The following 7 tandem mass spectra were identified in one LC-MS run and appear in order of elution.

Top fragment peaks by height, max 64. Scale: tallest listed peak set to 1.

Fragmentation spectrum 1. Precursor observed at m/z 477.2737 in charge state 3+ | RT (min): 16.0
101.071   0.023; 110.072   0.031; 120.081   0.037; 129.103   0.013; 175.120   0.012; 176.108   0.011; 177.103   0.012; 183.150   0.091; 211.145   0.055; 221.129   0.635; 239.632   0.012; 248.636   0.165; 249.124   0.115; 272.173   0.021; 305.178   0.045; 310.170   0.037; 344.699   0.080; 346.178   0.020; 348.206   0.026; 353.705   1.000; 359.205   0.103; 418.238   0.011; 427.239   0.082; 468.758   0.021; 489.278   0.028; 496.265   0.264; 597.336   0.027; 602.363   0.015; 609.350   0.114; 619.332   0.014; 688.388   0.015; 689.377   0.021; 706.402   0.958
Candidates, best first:
1) KELLNETLADRK, 0.90
Formula: C61H108N18O21
Intensity explained: 2%
Backbone bonds with an ion: 3 of 11
Stretches of unproven order: K1-T7, D10-K12
Annotation: 129.103 (y1-H2O), 418.238 (y3), 489.278 (y4), 602.363 (y5)
Probable co-eluting peptide: TFPLHSPR, charge 2, m/z 477.76; its peaks: 175.120 (y1), 249.124 (b2), 272.173 (y2), 346.178 (b3), 359.205 (y3), 496.265 (y4), 609.350 (y5), 706.402 (y6)

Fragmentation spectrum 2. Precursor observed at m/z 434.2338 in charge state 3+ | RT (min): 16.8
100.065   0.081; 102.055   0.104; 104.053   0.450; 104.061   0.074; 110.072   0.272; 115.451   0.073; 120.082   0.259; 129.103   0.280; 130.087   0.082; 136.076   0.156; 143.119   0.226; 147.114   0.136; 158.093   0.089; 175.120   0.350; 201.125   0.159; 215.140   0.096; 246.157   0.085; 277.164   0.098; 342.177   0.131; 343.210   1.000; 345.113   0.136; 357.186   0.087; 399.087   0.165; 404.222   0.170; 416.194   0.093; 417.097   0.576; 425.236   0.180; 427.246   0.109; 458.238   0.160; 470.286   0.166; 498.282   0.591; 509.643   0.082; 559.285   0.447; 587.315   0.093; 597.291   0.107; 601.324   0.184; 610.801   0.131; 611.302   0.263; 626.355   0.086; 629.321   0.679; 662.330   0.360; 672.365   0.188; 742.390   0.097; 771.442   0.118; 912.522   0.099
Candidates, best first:
1) GRVNAMITDPAR, 0.99
Formula: C53H93N19O17S
Intensity explained: 51%
Backbone bonds with an ion: 8 of 11
Stretches of unproven order: G1-N4
Annotation: 104.053 (imm M), 158.093 (y1-NH3), 175.120 (y1), 215.140 (int. IT), 246.157 (y2), 343.210 (y3), 427.246 (b4), 458.238 (y4), 470.286 (a5), 498.282 (b5), 559.285 (y5), 601.324 (a6), 611.302 (b6-H2O), 629.321 (b6), 672.365 (y6)

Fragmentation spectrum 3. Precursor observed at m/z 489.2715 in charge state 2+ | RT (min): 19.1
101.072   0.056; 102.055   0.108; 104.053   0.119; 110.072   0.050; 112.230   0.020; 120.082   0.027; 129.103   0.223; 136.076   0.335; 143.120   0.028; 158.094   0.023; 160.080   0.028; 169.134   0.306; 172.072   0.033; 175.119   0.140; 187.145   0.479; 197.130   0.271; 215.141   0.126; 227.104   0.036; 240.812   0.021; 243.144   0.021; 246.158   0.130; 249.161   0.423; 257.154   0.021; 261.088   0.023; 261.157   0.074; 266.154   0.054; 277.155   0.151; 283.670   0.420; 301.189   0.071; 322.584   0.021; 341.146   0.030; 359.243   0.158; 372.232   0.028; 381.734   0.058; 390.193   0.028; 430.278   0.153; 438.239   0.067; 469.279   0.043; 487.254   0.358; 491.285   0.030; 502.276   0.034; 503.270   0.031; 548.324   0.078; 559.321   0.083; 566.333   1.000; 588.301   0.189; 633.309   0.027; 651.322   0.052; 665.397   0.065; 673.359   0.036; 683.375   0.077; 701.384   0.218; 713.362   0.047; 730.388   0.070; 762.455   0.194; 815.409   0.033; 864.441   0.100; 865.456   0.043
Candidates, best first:
1) LYLTPENK, 0.99
Formula: C45H72N10O14
Intensity explained: 33%
Backbone bonds with an ion: 6 of 7
Stretches of unproven order: N7-K8
Annotation: 102.055 (imm E), 129.103 (y1-H2O), 136.076 (imm Y), 243.144 (y2-H2O), 249.161 (a2), 261.157 (y2), 277.155 (b2), 341.146 (int. PEN), 372.232 (b3-H2O), 390.193 (y3), 487.254 (y4), 491.285 (b4), 588.301 (y5), 683.375 (y6-H2O), 701.384 (y6), 864.441 (y7)
Probable co-eluting peptide: MKELMTGNEAIAR, charge 3, m/z 488.59; its peaks: 175.119 (y1), 246.158 (y2), 359.243 (y3), 430.278 (y4), 559.321 (y5), 633.309 (b5), 673.359 (y6), 730.388 (y7)

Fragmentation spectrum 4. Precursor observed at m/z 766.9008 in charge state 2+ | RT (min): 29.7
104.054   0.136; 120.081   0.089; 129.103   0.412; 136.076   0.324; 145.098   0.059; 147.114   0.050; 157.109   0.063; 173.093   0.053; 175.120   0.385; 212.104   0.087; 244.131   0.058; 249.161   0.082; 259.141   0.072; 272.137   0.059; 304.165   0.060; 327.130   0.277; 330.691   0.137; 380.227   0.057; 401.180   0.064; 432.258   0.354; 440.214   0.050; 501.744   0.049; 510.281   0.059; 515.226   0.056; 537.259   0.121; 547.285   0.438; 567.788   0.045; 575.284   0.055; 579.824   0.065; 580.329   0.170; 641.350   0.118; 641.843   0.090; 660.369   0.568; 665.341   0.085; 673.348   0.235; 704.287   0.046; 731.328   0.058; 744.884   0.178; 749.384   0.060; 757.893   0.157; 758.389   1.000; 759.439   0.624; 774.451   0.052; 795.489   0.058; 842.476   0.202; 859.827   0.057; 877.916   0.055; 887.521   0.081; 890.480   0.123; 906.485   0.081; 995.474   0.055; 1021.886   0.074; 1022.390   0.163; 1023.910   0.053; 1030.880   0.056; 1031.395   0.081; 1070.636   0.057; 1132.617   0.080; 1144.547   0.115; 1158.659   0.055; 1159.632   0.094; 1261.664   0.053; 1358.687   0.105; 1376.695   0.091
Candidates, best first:
1) RDENMLTAAAALTR, 0.99
Formula: C62H109N21O22S
Intensity explained: 30%
Backbone bonds with an ion: 9 of 13
Stretches of unproven order: M5-L6, T7-A9, L12-T13
Annotation: 104.054 (imm M), 157.109 (y1-H2O), 175.120 (y1), 244.131 (int. TAA), 259.141 (y2-NH3), 272.137 (b2), 401.180 (b3), 501.744 (b9²⁺), 515.226 (b4), 537.259 (b10²⁺), 757.893 (p-H2O²⁺), 758.389 (p-NH3²⁺), 774.451 (y8), 1132.617 (y11), 1144.547 (b11), 1261.664 (y12), 1358.687 (b13), 1376.695 (y13)

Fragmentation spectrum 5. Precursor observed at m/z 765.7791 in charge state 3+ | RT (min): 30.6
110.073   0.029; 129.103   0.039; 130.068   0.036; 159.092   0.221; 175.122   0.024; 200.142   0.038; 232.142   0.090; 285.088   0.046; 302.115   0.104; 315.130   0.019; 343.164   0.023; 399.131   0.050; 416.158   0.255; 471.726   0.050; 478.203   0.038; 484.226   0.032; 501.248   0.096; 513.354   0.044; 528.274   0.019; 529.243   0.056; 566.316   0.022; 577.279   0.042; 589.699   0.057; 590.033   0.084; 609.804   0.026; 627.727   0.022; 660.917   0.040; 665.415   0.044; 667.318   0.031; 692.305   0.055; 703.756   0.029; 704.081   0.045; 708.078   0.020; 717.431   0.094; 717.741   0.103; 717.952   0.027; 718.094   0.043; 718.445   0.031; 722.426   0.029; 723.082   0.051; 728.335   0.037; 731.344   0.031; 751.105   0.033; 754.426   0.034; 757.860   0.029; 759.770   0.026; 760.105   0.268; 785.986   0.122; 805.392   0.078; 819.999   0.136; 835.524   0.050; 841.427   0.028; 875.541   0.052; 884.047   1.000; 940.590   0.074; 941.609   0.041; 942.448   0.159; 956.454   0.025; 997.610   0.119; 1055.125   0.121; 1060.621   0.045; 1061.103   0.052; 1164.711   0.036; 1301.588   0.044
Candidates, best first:
1) WDNLPVHLRPEAGALLPLRK, 0.90
Formula: C106H171N31O26
Intensity explained: 60%
Backbone bonds with an ion: 9 of 19
Stretches of unproven order: H7-L8, P10-L16, P17-K20
Annotation: 110.073 (imm H), 129.103 (y1-H2O), 159.092 (imm W), 200.142 (y3-NH3²⁺), 302.115 (b2), 343.164 (int. DNL), 399.131 (b3-NH3), 416.158 (b3), 501.248 (a4), 513.354 (y4), 529.243 (b4), 566.316 (b9²⁺), 660.917 (y12²⁺), 703.756 (y19³⁺), 759.770 (p-H2O³⁺), 760.105 (p-NH3³⁺), 785.986 (y14²⁺), 835.524 (y15²⁺), 875.541 (y16-NH3²⁺), 884.047 (y16²⁺), 940.590 (y17²⁺), 997.610 (y18²⁺), 1055.125 (y19²⁺), 1164.711 (y11)

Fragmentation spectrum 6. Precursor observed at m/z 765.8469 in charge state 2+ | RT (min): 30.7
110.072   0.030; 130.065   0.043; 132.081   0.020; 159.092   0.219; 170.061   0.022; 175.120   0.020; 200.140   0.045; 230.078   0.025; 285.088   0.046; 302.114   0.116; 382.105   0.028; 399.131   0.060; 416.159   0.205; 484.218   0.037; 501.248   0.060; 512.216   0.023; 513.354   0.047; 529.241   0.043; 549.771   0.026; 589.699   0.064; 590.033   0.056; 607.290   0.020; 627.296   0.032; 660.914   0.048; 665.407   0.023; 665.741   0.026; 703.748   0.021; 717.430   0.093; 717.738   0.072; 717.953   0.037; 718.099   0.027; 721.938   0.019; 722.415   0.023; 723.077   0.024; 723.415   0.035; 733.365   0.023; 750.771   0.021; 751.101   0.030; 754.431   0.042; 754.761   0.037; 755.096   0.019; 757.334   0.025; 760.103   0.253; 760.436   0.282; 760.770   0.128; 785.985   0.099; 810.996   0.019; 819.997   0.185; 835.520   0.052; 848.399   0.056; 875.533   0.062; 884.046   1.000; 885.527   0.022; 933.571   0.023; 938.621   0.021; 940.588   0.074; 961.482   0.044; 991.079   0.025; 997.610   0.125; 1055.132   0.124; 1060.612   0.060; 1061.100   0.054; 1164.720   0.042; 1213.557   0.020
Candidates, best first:
1) WMDHLDAMDQLR, 0.90
Formula: C65H99N19O20S2
Intensity explained: 10%
Backbone bonds with an ion: 6 of 11
Stretches of unproven order: W1-M2, A7-L11
Annotation: 110.072 (imm H), 159.092 (imm W), 175.120 (y1), 549.771 (y9²⁺), 607.290 (y10²⁺), 733.365 (y6), 757.334 (p-NH3²⁺), 848.399 (y7), 961.482 (y8), 1213.557 (y10)
Probable co-eluting peptide: WDNLPVHLRPEAGALLPLRK, charge 3, m/z 765.78; its peaks: 302.114 (b2), 416.159 (b3), 513.354 (y4), 529.241 (b4), 938.621 (y9), 1164.720 (y11)

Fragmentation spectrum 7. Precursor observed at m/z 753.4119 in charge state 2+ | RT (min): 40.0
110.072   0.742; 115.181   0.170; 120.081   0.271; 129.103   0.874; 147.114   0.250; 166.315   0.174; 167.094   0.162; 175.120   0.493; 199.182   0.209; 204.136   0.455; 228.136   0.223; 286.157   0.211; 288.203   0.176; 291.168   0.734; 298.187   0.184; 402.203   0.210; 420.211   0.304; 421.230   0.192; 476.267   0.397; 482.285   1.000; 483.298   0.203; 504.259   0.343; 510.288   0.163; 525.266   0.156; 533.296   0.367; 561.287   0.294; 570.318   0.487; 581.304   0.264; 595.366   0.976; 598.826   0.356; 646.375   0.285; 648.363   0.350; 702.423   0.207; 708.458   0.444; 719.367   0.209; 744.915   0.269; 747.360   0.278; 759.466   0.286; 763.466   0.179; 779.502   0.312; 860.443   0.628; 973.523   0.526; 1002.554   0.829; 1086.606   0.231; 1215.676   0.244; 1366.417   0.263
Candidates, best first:
1) [-17.0265]-QVVGHGWLLLESGK, 0.99
Formula: C70H108N18O19
Intensity explained: 58%
Backbone bonds with an ion: 12 of 13
Stretches of unproven order: Q1-V2
Annotation: 110.072 (imm H), 129.103 (y1-H2O), 147.114 (y1), 204.136 (y2), 291.168 (y3), 402.203 (y4-H2O), 420.211 (y4), 476.267 (a5), 504.259 (b5), 533.296 (y5), 561.287 (b6), 570.318 (y10²⁺), 598.826 (y11²⁺), 646.375 (y6), 648.363 (y12²⁺), 719.367 (a7), 747.360 (b7), 759.466 (y7), 860.443 (b8), 973.523 (b9), 1002.554 (y9), 1086.606 (b10), 1215.676 (b11)

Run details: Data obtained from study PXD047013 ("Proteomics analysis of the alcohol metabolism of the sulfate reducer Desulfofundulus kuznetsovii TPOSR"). This sample is of Desulfofundulus sp. TPOSR origin. Protein digestion was performed with trypsin. Spectra were acquired by HCD fragmentation; the instrument was Orbitrap Exploris 480.